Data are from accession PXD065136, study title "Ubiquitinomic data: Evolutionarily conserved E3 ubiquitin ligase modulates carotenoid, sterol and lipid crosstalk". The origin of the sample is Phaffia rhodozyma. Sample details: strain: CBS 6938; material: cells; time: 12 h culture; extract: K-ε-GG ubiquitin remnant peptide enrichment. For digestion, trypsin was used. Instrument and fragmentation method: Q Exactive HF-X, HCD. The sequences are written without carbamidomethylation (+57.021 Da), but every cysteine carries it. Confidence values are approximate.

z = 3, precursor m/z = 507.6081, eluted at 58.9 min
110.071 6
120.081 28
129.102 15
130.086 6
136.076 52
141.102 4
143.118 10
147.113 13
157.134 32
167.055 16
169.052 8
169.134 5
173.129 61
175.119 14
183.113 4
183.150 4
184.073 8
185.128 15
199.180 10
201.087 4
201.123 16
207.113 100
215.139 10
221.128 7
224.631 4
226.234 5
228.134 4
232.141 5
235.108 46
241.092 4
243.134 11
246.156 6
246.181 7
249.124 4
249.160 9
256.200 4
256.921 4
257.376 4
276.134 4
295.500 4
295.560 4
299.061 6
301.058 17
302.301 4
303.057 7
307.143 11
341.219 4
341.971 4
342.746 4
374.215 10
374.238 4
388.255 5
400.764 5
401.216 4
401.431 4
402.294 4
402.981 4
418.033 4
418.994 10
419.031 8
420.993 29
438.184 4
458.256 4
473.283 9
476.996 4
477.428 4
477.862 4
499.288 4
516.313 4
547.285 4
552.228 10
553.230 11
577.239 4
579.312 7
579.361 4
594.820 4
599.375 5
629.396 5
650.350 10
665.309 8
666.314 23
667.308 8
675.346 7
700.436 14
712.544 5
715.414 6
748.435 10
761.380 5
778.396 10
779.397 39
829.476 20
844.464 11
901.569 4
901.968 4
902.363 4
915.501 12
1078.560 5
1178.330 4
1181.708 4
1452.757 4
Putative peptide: SLELYAEK(gg)VQAR
Confidence: 95%
Molecular formula: C66H109N19O22 | Share of listed intensity explained: 20% | Cleavages seen: 8 of 11 | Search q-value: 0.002 | Protein match: 40S ribosomal protein S3 (A0A0F7SFI7) | Protein positions: 87-98 | Measured neutral mass: 1519.802 Da | Peptide ends: one end was not made by the enzyme | Order not fixed by the main ion series: S1-L2, E3-L4, E7-K8
Peak annotations: y(1) 175.119 | y(2) 246.156 | y(3) 374.215 | y(4) 473.283 | y(6) 844.464 | y(7) 915.501 | y(7)^2 458.256 | y(8) 1078.560 | b(2) 201.123 | b(2)-H2O 183.113 | a(2) 173.129 | Y immonium 136.076